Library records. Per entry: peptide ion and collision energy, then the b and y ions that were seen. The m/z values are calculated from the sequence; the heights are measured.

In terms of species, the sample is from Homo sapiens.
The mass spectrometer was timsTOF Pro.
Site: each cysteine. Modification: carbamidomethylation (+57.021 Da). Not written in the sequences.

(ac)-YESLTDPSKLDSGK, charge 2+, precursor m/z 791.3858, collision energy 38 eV
831.46: 100 y8, 1247.65: 82 y12, 422.16: 77 b3, 734.40: 69 y7, 291.17: 56 y3
335.12: 55 b2, 647.37: 52 y6, 751.31: 49 b6, 1160.62: 43 y11, 535.24: 43 b4
406.19: 40 y4, 946.48: 39 y9, 1047.53: 33 y10, 519.28: 32 y5, 636.29: 31 b5
1176.58: 24 b10, 1376.69: 23 y13, 1378.64: 14 b12

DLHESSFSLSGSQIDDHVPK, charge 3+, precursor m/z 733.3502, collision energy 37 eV
903.38: 100 b8, 710.35: 86 y6, 366.18: 84 b3, 244.17: 82 y2, 495.22: 76 b4
669.28: 65 b6, 816.35: 48 b7, 823.43: 47 y7, 582.25: 44 b5, 1095.54: 40 y10
1182.57: 39 y11, 928.41: 39 b17++, 595.32: 38 y5, 591.79: 36 y11++, 648.33: 32 y12++
480.29: 32 y4, 548.28: 28 y10++, 452.20: 25 b8++, 1016.47: 24 b9, 343.23: 23 y3
519.76: 21 y9++, 552.25: 20 b10++, 1038.52: 19 y9, 1103.50: 19 b10, 355.68: 17 y6++
951.49: 17 y8, 765.38: 16 y14++, 916.94: 16 y17++, 412.22: 15 y7++, 624.28: 15 b12++
298.16: 14 y5++, 508.74: 14 b9++, 977.94: 14 b18++, 476.25: 13 y8++, 335.15: 13 b6++
408.68: 13 b7++, 808.90: 12 y15++, 1160.52: 11 b11, 852.42: 9 y16++, 229.12: 9 b2
985.47: 9 y18++, 744.85: 8 b14++, 1295.66: 8 y12, 1375.61: 7 b13, 688.31: 6 b13++
1488.70: 6 b14, 691.85: 6 y13++, 859.88: 5 b16++, 1247.55: 4 b12, 802.37: 2 b15++
580.76: 2 b11++, 1382.69: 2 y13

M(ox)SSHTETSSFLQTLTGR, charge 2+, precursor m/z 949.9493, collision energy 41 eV
1440.73: 100 y13, 446.27: 91 y4, 788.46: 91 y7, 547.32: 90 y5, 675.38: 85 y6
1352.58: 73 b12, 235.07: 71 b2, 689.26: 71 b6, 333.19: 68 y3, 459.17: 65 b4
1109.59: 65 y10, 877.34: 63 b8, 1022.56: 61 y9, 560.21: 49 b5, 1339.69: 37 y12
935.53: 16 y8, 790.30: 15 b7, 1210.64: 13 y11

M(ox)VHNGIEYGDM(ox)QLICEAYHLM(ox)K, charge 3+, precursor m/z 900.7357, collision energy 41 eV
640.26: 100 b11++, 566.74: 73 b10++, 590.78: 68 y9++, 704.29: 66 b12++, 817.37: 64 b14++
960.42: 55 b8, 1293.63: 54 y10, 760.83: 51 b13++, 534.24: 49 y8++, 1204.03: 48 b20++
498.21: 47 b4, 1067.46: 47 y8, 1102.00: 47 y18++, 784.87: 45 y12++, 711.35: 45 y11++
407.23: 39 y3, 797.36: 38 b7, 1180.55: 38 y9, 952.42: 37 y15++, 647.32: 34 y10++
294.15: 33 y2, 778.39: 33 y6, 668.32: 31 b6, 1016.94: 31 y16++, 544.29: 30 y4
1017.45: 26 b9, 1279.51: 25 b11, 707.35: 24 y5, 1277.55: 21 b21++, 907.43: 18 y7
1073.49: 16 y17++, 1132.47: 16 b10, 555.23: 15 b5, 384.17: 9 b3

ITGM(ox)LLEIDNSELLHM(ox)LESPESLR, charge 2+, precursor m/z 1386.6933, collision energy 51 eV
288.20: 100 y2, 887.49: 94 b8, 504.28: 82 y4, 817.41: 76 y7, 532.28: 68 b5
601.33: 67 y5, 688.36: 67 y6, 930.49: 59 y8, 1214.58: 59 y10, 774.41: 58 b7
1077.52: 38 y9, 1002.52: 17 b9

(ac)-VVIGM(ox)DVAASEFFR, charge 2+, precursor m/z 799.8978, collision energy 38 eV
241.15: 100 b2, 756.37: 84 y6, 673.32: 77 b6, 827.40: 68 y7, 1041.50: 67 y9
322.19: 62 y2, 411.26: 55 b4, 354.24: 49 b3, 926.47: 47 y8, 843.43: 45 b8
469.26: 43 y3, 1001.50: 41 b10, 685.33: 40 y5, 1358.64: 37 y12, 598.30: 36 y4
914.47: 32 b9, 558.30: 31 b5, 1188.54: 25 y10, 1245.56: 23 y11, 1277.61: 10 b12
772.39: 9 b7

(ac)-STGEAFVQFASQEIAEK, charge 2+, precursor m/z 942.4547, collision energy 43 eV
804.41: 100 y7, 488.20: 89 b5, 347.19: 81 y3, 635.27: 78 b6, 875.45: 67 y8
276.16: 40 y2, 734.34: 38 b7, 1022.52: 38 y9, 417.16: 38 b4, 589.32: 35 y5
1150.57: 32 y10, 1396.71: 31 y12, 1467.75: 28 y13, 1009.46: 23 b9, 862.39: 23 b8
231.10: 22 b2, 1249.64: 16 y11, 460.28: 14 y4, 1295.59: 6 b12, 717.38: 5 y6
1080.50: 5 b10

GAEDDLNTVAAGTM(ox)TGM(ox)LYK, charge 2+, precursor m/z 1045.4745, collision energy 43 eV
627.32: 100 y5, 715.29: 93 b7, 601.25: 88 b6, 976.45: 75 y8, 1175.54: 75 y11
1104.51: 68 y10, 986.44: 66 b10, 1375.66: 55 y13, 488.16: 54 b5, 310.18: 53 y2
875.40: 53 y7, 1057.48: 52 b11, 1274.61: 45 y12, 915.41: 40 b9, 728.36: 31 y6
1033.47: 31 y9, 373.14: 25 b4, 816.34: 13 b8

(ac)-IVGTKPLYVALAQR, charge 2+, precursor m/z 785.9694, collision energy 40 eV
312.19: 100 b3, 1030.60: 85 y9, 413.24: 28 b4, 820.47: 27 y7, 374.21: 27 y3
487.30: 24 y4, 914.53: 21 b8, 638.39: 21 b6, 303.18: 19 y2, 558.34: 19 y5
657.40: 18 y6, 541.33: 11 b5, 1259.75: 10 y11, 1158.70: 10 y10, 933.55: 9 y8
1013.60: 9 b9

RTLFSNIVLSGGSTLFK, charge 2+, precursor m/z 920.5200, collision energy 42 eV
931.54: 100 b8, 518.31: 86 b4, 508.31: 71 y4, 1131.65: 61 b10, 595.34: 57 y5
796.42: 55 y8, 407.27: 49 y3, 832.47: 48 b7, 294.18: 47 y2, 1008.57: 47 y10
652.37: 45 y6, 1044.62: 40 b9, 719.38: 33 b6, 1546.86: 27 b15, 709.39: 20 y7

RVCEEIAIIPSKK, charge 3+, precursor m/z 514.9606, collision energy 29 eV
674.29: 100 b5, 459.29: 100 y4, 572.38: 56 y5, 416.21: 39 b3, 208.61: 30 b3++
545.25: 29 b4, 756.50: 26 y7, 787.38: 23 b6, 858.41: 19 b7, 337.65: 19 b5++
362.24: 18 y3, 394.19: 16 b6++, 685.46: 14 y6, 429.71: 12 b7++, 644.35: 12 y11++
486.25: 11 b8++, 256.18: 10 b2, 1084.58: 10 b9, 971.50: 9 b8, 869.58: 8 y8
275.21: 8 y2